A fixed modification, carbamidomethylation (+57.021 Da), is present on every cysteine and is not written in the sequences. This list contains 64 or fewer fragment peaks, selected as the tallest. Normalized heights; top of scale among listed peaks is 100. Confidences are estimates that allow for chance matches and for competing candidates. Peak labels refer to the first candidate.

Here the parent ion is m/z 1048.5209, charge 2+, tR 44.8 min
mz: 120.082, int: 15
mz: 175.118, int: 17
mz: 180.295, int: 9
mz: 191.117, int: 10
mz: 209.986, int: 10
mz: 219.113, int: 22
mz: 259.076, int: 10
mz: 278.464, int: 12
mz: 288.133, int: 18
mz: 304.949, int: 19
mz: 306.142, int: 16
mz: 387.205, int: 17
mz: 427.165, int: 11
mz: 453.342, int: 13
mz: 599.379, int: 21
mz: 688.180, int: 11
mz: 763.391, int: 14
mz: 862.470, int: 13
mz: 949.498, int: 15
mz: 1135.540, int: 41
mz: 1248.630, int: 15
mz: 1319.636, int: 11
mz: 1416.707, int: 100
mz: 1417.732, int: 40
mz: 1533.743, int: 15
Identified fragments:
y1 175.118
y7 763.391
y8 862.470
y9 949.498
y11 1135.540
y12 1248.630
y14 1416.707
b2 219.113
b3 306.142
b3-H2O 288.133
b4-H2O 387.205
a2 191.117
F immonium 120.082
Call: AFSVQM(ox)PALGESVTEGTVTR
Certainty: highly likely, 90%
Share of listed intensity explained: 63%
Bonds covered: 9 of 19
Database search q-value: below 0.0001
Neutral mass: 2095.027 Da
Residues the ladder does not order: A1-F2, V4-M6, P7-A8, G10-E11, T14-T19

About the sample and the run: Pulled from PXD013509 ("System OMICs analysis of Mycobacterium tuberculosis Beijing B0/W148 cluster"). The sample was sourced from Mycobacterium tuberculosis. Proteogenomic and multi-omics characterisation of Mycobacterium tuberculosis strain RUS_B0, a representative of the Beijing B0/W148 cluster, compared with reference strain H37Rv. Label-free proteomics of cultured cells was combined with genome and RNA-seq data to find expression differences, correct gene start sites and identify new genes; the H37Rv proteome came from a separate dataset. The proteins had been digested by trypsin. Instrument used: Q Exactive.